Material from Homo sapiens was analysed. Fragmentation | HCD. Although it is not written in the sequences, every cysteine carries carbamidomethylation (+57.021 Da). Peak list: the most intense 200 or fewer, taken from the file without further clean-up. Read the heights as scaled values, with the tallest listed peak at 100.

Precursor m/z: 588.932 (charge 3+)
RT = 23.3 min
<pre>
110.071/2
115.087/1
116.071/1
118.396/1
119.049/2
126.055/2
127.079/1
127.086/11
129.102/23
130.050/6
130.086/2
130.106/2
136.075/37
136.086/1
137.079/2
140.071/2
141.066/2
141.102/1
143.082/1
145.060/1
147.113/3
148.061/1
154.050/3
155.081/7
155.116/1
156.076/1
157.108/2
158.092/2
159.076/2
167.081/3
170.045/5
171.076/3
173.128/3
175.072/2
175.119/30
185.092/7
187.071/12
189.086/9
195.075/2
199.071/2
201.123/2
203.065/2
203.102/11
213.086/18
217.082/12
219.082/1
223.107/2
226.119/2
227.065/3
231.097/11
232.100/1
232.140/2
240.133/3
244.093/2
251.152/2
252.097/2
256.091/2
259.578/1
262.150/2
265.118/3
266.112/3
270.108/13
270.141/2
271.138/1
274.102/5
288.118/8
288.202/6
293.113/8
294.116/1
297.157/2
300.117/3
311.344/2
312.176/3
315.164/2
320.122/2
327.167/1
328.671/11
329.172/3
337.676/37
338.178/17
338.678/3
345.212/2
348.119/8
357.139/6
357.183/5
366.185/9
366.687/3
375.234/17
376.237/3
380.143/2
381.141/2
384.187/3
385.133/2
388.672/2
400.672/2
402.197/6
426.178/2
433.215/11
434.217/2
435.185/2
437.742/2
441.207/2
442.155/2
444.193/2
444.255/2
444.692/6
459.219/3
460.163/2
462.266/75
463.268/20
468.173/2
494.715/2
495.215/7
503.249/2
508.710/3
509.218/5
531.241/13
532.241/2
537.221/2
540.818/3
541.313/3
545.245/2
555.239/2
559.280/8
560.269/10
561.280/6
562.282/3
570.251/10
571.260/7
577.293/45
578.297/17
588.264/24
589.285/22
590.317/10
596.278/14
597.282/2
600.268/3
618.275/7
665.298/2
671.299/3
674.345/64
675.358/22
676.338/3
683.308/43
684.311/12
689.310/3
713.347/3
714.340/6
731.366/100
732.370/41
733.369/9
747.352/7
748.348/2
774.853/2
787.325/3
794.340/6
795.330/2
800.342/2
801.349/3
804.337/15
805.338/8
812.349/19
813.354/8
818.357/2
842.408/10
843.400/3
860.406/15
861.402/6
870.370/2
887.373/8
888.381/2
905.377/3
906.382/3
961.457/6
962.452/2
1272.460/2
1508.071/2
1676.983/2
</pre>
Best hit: SEKGESGETEGPDSSLR
Chance of being right: 0.99
Modified residues: none; Monoisotopic mass: 1763.7810 Da; Matched intensity: 62%; Residues whose order the peaks leave open: S1-E2, K3-G4, G7-E8
Fragment annotation:
- y1, 175.119
- y2, 288.202
- y3, 375.234
- y4, 462.266
- y5, 577.293
- y6, 674.345
- y6^2+, 337.676
- y7, 731.366
- y7^2+, 366.185
- y8, 860.406
- y9, 961.457
- y15^2+, 774.853
- b2, 217.082
- b4, 402.197
- b5, 531.241
- b6, 618.275
- b8, 804.337
- b9, 905.377
- y1-H2O, 157.108
- y1-NH3, 158.092
- y4-H2O, 444.255
- y5-H2O, 559.280
- y5-NH3, 560.269
- y6-H2O^2+, 328.671
- y7-NH3, 714.340
- y7-H2O^2+, 357.183
- b2-H2O, 199.071
- b3-H2O, 327.167
- b4-H2O, 384.187
- b9-H2O, 887.373
- b9-H2O^2+, 444.193
- b10-H2O^2+, 508.710
- b11-H2O^2+, 537.221
- b16-NH3^2+, 787.325
- a2, 189.086
- a5, 503.249
- int. GP-CO, 127.086
- int. SG, 145.060
- int. GP, 155.081
- int. GE-CO, 159.076
- int. SL-CO, 173.128
- int. SS, 175.072
- int. PD-CO, 185.092
- int. GE, 187.071
- int. SL, 201.123
- int. DS, 203.065
- int. ET-CO, 203.102
- int. PD, 213.086
- int. ET, 231.097
- int. GES-H2O, 256.091
- int. GPD, 270.108
- int. GES, 274.102
- int. GET, 288.118
- int. EKG-H2O, 297.157
- int. PDS, 300.117
- int. EKG, 315.164
- int. GPDS, 357.139
- int. ET isotope, 232.100
- y6-H2O^2+ isotope, 329.172
- y6^2+ isotope, 338.178
- y6^2+ 2nd isotope, 338.678
- y7^2+ isotope, 366.687
- y3 isotope, 376.237
- y4 isotope, 463.268
- b5 isotope, 532.241
- y5 isotope, 578.297
- y7 isotope, 732.370
- y7 2nd isotope, 733.369
- b8 isotope, 805.338
- y8 isotope, 861.402
- b9-H2O isotope, 888.381
- b9 isotope, 906.382
- y9 isotope, 962.452